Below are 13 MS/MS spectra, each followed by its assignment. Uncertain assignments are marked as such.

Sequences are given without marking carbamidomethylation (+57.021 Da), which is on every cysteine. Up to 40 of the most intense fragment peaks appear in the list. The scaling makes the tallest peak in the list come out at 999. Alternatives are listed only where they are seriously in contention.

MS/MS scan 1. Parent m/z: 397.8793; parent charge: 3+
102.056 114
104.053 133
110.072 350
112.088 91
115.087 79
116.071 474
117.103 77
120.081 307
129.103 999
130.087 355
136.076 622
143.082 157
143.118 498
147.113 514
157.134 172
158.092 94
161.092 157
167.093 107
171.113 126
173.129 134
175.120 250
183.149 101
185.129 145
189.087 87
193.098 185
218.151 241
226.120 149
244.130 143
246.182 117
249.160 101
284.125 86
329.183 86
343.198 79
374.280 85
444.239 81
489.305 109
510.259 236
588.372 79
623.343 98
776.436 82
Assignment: none found

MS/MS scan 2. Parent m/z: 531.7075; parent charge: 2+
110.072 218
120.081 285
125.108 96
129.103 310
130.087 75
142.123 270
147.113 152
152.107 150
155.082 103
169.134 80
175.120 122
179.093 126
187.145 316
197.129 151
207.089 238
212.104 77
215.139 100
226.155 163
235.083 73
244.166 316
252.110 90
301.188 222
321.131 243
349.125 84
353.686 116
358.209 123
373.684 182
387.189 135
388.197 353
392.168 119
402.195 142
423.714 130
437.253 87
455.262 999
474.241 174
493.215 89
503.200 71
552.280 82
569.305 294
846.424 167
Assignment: unknown

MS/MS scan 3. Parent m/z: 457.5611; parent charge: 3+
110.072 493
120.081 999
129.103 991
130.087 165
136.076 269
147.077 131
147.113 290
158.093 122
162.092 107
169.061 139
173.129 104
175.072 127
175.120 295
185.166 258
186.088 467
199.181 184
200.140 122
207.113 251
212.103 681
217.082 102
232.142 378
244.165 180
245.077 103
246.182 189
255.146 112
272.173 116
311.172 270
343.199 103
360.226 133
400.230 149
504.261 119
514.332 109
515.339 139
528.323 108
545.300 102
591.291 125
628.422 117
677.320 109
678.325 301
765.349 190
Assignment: SSEGHTGVASSVPR
Confidence: 70%
Fragment ions: {"110.072": "immonium H", "147.077": "a(2)+", "158.093": "y(1)-NH3+", "175.072": "b(2)+", "175.120": "y(1)+", "255.146": "y(2)-NH3+", "272.173": "y(2)+", "545.300": "y(5)+"}

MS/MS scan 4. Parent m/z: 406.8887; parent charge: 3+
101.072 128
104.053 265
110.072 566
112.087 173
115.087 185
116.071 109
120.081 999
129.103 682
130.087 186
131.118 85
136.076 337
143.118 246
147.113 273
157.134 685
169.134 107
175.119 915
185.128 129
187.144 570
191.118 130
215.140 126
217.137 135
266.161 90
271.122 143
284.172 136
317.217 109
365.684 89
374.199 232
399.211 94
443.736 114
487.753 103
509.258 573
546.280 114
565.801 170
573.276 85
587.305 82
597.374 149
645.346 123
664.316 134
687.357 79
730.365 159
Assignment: ALMRPGRFDR
Confidence: 55%
Fragment ions: {"104.053": "immonium M", "112.087": "immonium R-NH3", "120.081": "immonium F", "157.134": "a(2)+", "175.119": "y(1)+", "185.128": "b(2)+", "365.684": "y(6)-NH3++", "374.199": "y(6)++", "443.736": "y(7)-NH3++", "509.258": "y(8)-NH3++", "565.801": "y(9)-NH3++", "573.276": "internal PGRFD", "730.365": "y(6)-NH3+"}

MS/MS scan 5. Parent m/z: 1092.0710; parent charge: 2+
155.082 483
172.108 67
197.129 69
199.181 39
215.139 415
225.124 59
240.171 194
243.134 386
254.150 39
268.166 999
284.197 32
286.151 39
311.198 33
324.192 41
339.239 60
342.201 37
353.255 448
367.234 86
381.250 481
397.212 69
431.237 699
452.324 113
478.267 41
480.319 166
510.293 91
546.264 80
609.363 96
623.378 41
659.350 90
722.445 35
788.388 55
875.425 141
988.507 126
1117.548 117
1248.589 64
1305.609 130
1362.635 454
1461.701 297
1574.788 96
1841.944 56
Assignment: no reliable match

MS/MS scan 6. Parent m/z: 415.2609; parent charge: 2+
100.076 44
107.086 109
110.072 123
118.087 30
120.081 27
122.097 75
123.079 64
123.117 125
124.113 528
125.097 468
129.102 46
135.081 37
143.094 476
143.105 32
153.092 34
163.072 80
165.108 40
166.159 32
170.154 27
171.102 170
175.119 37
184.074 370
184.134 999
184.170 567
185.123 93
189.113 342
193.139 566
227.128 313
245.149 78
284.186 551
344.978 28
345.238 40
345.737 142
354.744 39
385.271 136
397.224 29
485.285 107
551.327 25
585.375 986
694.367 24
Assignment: none found

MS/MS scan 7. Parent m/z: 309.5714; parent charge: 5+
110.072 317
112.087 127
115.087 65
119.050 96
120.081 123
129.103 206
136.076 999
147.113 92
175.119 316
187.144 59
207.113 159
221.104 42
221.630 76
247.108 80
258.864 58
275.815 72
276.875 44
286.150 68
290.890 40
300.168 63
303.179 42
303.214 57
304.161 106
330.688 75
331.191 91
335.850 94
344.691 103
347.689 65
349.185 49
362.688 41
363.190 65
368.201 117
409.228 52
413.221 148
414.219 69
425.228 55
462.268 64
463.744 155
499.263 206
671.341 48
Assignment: not identified

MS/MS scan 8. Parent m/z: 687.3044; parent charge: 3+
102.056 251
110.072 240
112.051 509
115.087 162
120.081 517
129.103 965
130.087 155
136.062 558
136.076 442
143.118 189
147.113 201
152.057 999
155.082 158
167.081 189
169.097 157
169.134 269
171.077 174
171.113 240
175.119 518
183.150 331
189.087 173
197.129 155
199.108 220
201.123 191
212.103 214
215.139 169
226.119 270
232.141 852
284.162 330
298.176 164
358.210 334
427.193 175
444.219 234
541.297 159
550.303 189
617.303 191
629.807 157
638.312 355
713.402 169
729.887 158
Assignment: not identified

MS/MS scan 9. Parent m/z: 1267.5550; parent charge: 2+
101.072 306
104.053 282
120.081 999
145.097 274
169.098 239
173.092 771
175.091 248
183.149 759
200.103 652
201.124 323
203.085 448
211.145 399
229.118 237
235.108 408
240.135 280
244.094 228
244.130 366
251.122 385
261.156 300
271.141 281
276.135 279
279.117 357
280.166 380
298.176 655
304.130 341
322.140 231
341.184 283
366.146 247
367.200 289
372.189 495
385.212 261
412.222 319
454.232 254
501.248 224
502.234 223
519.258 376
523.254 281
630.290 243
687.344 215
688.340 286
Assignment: no reliable match

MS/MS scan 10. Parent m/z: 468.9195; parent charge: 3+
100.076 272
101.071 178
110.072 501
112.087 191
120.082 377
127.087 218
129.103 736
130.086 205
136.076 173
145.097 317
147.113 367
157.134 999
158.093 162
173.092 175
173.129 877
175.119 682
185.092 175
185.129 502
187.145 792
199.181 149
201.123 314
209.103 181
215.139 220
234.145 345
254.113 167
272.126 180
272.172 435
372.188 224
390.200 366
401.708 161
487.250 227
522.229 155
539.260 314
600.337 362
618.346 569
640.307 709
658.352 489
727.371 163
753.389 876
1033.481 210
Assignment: KSSSPLADPSSLSK isolated at M+1
Confidence: 90%
Fragment ions: {"129.103": "y(1)-H2O+", "130.086": "y(1)-NH3+", "147.113": "y(1)+", "234.145": "y(2)+", "372.188": "b(4)-H2O+", "390.200": "b(4)+", "487.250": "b(5)+", "600.337": "b(6)+", "618.346": "y(6)+"}

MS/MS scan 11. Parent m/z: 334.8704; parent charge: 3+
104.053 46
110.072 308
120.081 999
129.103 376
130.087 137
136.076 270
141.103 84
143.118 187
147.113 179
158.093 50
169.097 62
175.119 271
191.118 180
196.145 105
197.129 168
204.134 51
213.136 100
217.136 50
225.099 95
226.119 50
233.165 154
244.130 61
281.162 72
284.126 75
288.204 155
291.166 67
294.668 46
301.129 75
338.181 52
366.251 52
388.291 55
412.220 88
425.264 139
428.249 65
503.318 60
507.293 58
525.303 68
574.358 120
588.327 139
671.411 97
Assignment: AFLPADKLK
Confidence: 90%
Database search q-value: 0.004
Fragment ions: {"120.081": "immonium F", "129.103": "y(1)-H2O+", "130.087": "y(1)-NH3+", "147.113": "y(1)+", "191.118": "a(2)+", "284.126": "internal PAD", "388.291": "y(3)+", "412.220": "internal PADK", "428.249": "internal ADKL", "503.318": "y(4)+", "525.303": "internal PADKL", "574.358": "y(5)+", "671.411": "y(6)+"}

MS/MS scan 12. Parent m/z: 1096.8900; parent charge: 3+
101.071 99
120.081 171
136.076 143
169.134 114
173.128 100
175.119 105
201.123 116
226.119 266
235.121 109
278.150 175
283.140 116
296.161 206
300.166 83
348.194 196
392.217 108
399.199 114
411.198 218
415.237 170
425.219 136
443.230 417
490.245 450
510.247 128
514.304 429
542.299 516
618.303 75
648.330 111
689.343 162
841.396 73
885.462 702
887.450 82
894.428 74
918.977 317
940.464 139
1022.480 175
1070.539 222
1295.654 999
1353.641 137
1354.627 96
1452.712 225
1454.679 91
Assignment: none found

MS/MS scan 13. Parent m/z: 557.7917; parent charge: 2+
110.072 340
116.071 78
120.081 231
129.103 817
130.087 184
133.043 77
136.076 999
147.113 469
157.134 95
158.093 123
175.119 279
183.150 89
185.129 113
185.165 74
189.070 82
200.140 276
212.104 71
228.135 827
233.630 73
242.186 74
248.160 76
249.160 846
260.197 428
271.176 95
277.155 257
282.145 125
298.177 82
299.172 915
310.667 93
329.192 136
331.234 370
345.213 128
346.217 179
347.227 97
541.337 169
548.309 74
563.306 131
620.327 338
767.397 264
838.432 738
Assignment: FSILSDSAFK
Confidence: 60%
Fragment ions: {"120.081": "immonium F", "129.103": "y(1)-H2O+", "130.087": "y(1)-NH3+", "147.113": "y(1)+", "277.155": "y(2)-NH3+", "548.309": "b(5)+", "767.397": "y(7)+"}

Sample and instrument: The biological material was derived from Neurospora crassa. The proteins underwent trypsin digestion. MS/MS acquired on Q Exactive.